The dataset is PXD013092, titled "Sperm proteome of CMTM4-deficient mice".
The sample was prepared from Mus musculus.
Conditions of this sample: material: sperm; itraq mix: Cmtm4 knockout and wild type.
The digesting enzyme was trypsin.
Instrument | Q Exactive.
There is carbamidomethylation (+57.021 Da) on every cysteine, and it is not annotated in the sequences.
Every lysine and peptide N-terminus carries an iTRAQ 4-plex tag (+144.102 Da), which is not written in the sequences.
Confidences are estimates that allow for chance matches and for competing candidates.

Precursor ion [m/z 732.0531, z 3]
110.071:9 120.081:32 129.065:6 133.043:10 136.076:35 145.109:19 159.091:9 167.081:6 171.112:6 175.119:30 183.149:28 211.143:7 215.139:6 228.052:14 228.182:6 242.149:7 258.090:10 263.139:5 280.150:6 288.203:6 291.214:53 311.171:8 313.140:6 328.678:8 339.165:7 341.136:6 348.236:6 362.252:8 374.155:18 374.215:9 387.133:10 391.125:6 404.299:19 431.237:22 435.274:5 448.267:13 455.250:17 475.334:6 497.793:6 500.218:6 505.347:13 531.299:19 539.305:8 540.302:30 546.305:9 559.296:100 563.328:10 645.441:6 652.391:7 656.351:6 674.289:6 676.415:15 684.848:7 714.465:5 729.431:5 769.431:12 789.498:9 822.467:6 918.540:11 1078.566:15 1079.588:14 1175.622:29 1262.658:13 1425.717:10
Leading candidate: GTAGQPIYSPCELIQFLR (99%)
PTMs: only the fixed ones | Theoretical neutral mass: 2193.1374 Da | Error: +0.0 ppm | Explained intensity: 58% | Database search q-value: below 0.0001 | Protein match: Collagen alpha-5(VI) chain (Col6a5, A6H584) | Species: Mus musculus | Measured neutral mass: 2193.137 Da
Ion assignments:
120.081	Imm-F
129.065	internal AG
133.043	Imm-C(cam)
136.076	Imm-Y
145.109	whole tag
175.119	y1
183.149	internal PI-CO
211.143	internal PI
242.149	internal IQ
258.090	internal PC
288.203	y2
374.215	b3
387.133	internal PCE
431.237	b4
435.274	y3
500.218	internal PCEL
531.299	a5
546.305	y4-NH3
559.296	b5
563.328	y4
656.351	b6
676.415	y5
769.431	b7
789.498	y6
918.540	y7
1078.566	y8
1175.622	y9
1262.658	y10
1425.717	y11